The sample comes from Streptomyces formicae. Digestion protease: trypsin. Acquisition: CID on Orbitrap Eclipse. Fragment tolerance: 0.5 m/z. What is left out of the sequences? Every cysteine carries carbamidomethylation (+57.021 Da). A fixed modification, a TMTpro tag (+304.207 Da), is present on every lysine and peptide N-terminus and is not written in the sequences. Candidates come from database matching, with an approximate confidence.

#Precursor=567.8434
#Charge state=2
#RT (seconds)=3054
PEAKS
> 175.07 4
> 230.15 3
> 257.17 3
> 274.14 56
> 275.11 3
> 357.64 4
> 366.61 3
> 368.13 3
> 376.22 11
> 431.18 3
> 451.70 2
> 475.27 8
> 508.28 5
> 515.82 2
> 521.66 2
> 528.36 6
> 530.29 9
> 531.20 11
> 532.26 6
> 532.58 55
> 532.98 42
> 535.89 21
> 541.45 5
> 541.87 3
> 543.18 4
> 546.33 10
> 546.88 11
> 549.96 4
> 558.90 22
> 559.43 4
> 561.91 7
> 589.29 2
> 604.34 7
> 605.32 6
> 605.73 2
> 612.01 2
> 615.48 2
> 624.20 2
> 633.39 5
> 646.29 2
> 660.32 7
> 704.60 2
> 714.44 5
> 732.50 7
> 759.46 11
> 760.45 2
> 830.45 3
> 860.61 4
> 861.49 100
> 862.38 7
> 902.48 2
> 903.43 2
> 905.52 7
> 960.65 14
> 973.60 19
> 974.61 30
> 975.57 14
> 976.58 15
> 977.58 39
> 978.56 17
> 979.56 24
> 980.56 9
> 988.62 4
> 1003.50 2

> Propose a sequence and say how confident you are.
AVASVEVR
Est. probability: 99%

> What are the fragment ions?
- 175.07: y1
- 257.17: y2-NH3
- 274.14: y2
- 376.22: b1
- 475.27: b2
- 528.36: b3-H2O
- 546.33: b3
- 558.90: p-H2O^2
- 589.29: y5
- 633.39: b4
- 660.32: y6
- 714.44: b5-H2O
- 732.50: b5
- 759.46: y7
- 760.45: y7+i
- 861.49: b6
- 862.38: b6+i
- 960.65: b7

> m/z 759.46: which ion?
Assignment for m/z 759.46: y7, i.e. the last 7 residues (VASVEVR), charge 1+.

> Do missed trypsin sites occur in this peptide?
No missed sites.

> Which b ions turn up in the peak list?
b1, b2, b3, b4, b5, b6 and b7.

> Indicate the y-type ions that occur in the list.
y1, y2, y5, y6 and y7.